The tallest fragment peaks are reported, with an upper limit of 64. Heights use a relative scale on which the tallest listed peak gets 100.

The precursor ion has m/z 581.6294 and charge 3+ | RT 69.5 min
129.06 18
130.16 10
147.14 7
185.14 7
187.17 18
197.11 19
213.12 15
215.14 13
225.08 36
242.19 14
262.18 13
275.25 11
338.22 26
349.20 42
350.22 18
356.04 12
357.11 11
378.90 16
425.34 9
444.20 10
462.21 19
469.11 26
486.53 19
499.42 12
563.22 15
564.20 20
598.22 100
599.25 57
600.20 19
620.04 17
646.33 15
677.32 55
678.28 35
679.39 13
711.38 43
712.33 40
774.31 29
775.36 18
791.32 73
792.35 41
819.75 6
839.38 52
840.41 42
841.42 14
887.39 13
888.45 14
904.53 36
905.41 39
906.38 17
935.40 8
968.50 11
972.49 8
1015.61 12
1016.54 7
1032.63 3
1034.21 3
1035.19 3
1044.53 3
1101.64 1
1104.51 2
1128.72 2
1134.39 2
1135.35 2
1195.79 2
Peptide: SHLMEIQLNGGTISDK
How sure: 99%
Modified residues: none; Monoisotopic mass: 1741.8669 Da; Mass error: -0.3 ppm; Share of listed intensity explained: 54%; Backbone bonds with an ion: 13 of 15; Organism: Danio rerio
Peaks accounted for: {"147.14": "y1", "262.18": "y2", "349.20": "y3", "462.21": "y4", "563.22": "y5", "677.32": "y7", "791.32": "y8", "904.53": "y9", "1032.63": "y10", "225.08": "b2", "338.22": "b3", "469.11": "b4", "598.22": "b5", "711.38": "b6", "839.38": "b7", "129.06": "y1-H2O", "774.31": "y8-NH3", "887.39": "y9-NH3", "935.40": "b8-NH3", "197.11": "a2", "775.36": "y8-NH3 isotope", "792.35": "y8 isotope"}

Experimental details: Source species: Danio rerio. Embryos dissociated with collagenase I; exosomes isolated from supernatant by ultracentrifugation; GFP-trap enrichment; nanoLC C18 100 min gradient on Orbitrap Fusion, HCD with ion trap MS2. Recorded for this sample: material: extracellular vesicles. Digestion protease: trypsin. The peptide ions were fragmented by HCD; the mass spectrometer was LTQ Orbitrap. The fragment scans are low resolution (about ±0.5 m/z).